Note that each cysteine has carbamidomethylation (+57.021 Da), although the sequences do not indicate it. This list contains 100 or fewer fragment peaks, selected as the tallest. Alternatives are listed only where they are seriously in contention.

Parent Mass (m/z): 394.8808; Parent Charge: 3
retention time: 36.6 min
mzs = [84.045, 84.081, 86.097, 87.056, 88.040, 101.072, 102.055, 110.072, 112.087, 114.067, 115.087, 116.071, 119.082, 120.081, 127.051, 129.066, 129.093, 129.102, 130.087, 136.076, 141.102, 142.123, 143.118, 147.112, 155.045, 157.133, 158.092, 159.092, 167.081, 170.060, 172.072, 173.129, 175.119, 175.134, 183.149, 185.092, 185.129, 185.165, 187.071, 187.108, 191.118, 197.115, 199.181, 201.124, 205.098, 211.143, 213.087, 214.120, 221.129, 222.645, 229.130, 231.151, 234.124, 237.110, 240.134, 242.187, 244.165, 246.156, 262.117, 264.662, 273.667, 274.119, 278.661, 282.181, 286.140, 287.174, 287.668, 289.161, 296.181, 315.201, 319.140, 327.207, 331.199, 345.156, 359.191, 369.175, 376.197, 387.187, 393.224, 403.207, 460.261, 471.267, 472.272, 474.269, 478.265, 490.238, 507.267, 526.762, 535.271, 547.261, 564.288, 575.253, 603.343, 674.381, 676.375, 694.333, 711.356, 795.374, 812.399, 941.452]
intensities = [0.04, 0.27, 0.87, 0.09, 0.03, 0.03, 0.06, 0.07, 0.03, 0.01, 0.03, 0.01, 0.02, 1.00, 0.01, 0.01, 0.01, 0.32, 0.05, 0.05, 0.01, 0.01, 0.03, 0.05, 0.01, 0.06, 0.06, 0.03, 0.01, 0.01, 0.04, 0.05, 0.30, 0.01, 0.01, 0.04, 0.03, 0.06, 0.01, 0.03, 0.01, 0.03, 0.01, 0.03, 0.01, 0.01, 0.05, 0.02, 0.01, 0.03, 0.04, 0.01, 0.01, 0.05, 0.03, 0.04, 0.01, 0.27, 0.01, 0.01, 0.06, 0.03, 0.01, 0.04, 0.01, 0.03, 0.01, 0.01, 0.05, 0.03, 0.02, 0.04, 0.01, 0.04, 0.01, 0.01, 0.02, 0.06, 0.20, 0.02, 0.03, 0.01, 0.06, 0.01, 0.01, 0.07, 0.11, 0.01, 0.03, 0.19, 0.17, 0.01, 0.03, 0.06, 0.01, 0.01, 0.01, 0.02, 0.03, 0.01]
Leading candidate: LKETFGNFAR - firm
Mods: none
Calculated mass: 1181.6193 Da
Share of listed intensity explained: 67%
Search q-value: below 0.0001
Taxon: Myxococcus xanthus
Observed mass: 1181.621 Da
Order not fixed by the main ion series: none
Peak labels: y1 = 175.119; y2 = 246.156; y3 = 393.224; y3^2 = 197.115; y4 = 507.267; y5 = 564.288; y6 = 711.356; y7 = 812.399; y8 = 941.452; y9^2 = 535.271; b2 = 242.187; b4 = 472.272; b6 = 676.375; y1-NH3 = 158.092; y2-NH3 = 229.130; y3-NH3 = 376.197; y4-NH3 = 490.238; y5-NH3 = 547.261; y6-NH3 = 694.333; y7-NH3 = 795.374; y9-NH3^2 = 526.762; int. GN = 172.072; int. FG = 205.098; int. NF-CO = 234.124; int. NF = 262.117; int. FGN = 319.140; int. KET = 359.191; Imm-E-H2O = 84.045; Imm-K-NH3 = 84.081; Imm-L/I = 86.097; Imm-N = 87.056; Imm-E = 102.055; Imm-R-NH3 = 112.087; Imm-F = 120.081

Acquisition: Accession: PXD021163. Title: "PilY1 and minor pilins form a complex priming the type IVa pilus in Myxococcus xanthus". The sample derives from Myxococcus xanthus DK 1622. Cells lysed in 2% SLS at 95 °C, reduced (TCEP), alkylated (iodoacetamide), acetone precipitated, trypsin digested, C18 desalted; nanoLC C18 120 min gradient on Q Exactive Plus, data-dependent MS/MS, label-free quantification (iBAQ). Sample conditions: strain: DK1622 derivative. Enzymatic digestion was performed using trypsin.